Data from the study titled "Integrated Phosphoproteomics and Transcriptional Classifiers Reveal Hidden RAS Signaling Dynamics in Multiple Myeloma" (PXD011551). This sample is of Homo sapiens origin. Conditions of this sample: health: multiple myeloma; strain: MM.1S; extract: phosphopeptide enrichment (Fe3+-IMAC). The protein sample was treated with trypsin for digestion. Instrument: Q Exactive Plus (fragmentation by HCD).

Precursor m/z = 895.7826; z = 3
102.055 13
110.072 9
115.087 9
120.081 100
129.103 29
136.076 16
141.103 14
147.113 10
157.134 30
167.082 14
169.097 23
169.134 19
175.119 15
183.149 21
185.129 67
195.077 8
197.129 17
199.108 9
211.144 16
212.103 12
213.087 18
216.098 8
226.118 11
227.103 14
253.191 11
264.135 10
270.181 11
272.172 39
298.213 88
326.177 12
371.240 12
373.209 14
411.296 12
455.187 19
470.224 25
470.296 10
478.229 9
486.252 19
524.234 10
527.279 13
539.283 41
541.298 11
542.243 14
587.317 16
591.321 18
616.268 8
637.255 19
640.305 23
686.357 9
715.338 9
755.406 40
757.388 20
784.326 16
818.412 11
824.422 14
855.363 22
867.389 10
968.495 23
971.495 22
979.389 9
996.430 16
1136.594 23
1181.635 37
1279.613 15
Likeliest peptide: AILLPDLSEPNNEPLFS(+79.97)PASEVPR (99%)
Modifications: phosphorylation on S17 | Formula: C117H186N29O41P | Theoretical neutral mass: 2684.3099 Da | Matched intensity: 63% | Bond coverage: 10 of 23 | Protein: Protein ELYS (AHCTF1, Q8WYP5) | Location: 2104-2127 | Precursor neutral mass: 2684.326 Da | Order not fixed by the main ion series: A1-I2, P5-E9, P10-E13, P14-S17, P18-A19, S20-E21
Fragment matches:
102.055 13 immonium E
110.072 9 n/a
115.087 9 n/a
120.081 100 immonium F
129.103 29 n/a
136.076 16 n/a
141.103 14 int PA-CO
147.113 10 n/a
157.134 30 a2
167.082 14 n/a
169.097 23 int PA
169.134 19 int VP-CO
175.119 15 y1
183.149 21 int LP-CO
185.129 67 b2
195.077 8 n/a
197.129 17 int VP
199.108 9 int EP-CO
211.144 16 int LP
212.103 12 int PN
213.087 18 int PD
216.098 8 n/a
226.118 11 n/a
227.103 14 int EP
253.191 11 n/a
264.135 10 n/a
270.181 11 n/a
272.172 39 y2
298.213 88 b3
326.177 12 n/a
371.240 12 y3
373.209 14 n/a
411.296 12 b4
455.187 19 int EPNN
470.224 25 n/a
470.296 10 n/a
478.229 9 n/a
486.252 19 y9-H3PO4++
524.234 10 n/a
527.279 13 n/a
539.283 41 n/a
541.298 11 n/a
542.243 14 int PDLSE
587.317 16 y5
591.321 18 y11-H3PO4++
616.268 8 n/a
637.255 19 n/a
640.305 23 y11++
686.357 9 n/a
715.338 9 n/a
755.406 40 y7
757.388 20 n/a
784.326 16 n/a
818.412 11 y15-H3PO4++
824.422 14 y8-H3PO4
855.363 22 n/a
867.389 10 y15++
968.495 23 n/a
971.495 22 y9-H3PO4
979.389 9 n/a
996.430 16 n/a
1136.594 23 n/a
1181.635 37 y11-H3PO4
1279.613 15 y11